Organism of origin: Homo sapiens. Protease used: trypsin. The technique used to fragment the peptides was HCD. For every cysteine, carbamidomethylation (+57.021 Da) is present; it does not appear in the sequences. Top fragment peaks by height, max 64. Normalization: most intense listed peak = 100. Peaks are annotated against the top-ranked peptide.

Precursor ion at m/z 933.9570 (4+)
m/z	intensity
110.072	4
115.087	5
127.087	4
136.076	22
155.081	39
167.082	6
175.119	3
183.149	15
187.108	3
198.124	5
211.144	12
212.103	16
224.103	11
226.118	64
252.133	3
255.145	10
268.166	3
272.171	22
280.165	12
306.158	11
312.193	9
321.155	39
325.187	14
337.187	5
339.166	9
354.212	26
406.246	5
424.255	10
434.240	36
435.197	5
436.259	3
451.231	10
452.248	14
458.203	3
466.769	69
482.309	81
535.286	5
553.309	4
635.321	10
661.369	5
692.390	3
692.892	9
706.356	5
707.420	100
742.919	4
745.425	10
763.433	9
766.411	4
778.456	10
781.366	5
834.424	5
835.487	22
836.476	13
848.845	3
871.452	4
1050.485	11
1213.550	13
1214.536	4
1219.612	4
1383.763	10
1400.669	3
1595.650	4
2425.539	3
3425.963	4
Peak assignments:
* 175.119 = y1+
* 272.171 = y2+
* 482.309 = y4+
* 707.420 = y6+
* 354.212 = y6++
* 778.456 = y7+
* 466.769 = y9++
* 1383.763 = y14+
* 692.390 = y14++
* 742.919 = y15++
* 255.145 = y2-NH3+
* 127.087 = int. PG-CO
* 155.081 = int. PG
* 183.149 = int. PI-CO
* 198.124 = int. QP-CO
* 211.144 = int. PI
* 226.118 = int. QP
* 252.133 = int. PGP
* 268.166 = int. IPG
* 312.193 = int. PIT
* 339.166 = int. PGPS
* 436.259 = int. PQPI
* 451.231 = int. PGAPQ
* 452.248 = int. PGPSI
* 136.076 = imm. Y
* 692.892 = y14++ iso1
Leading candidate: GSYSYVAAGSSGNDYDLMAQPITPGPSIPGAPQPIPR with an M+1 precursor, fairly confident, 90%
Backbone bonds with an ion: 8 of 36
Protein match: Lysine-specific histone demethylase 1A (KDM1A, O60341)
Order not fixed by the main ion series: G1-I22, P24-I28, P29-G30, P32-Q33, P34-I35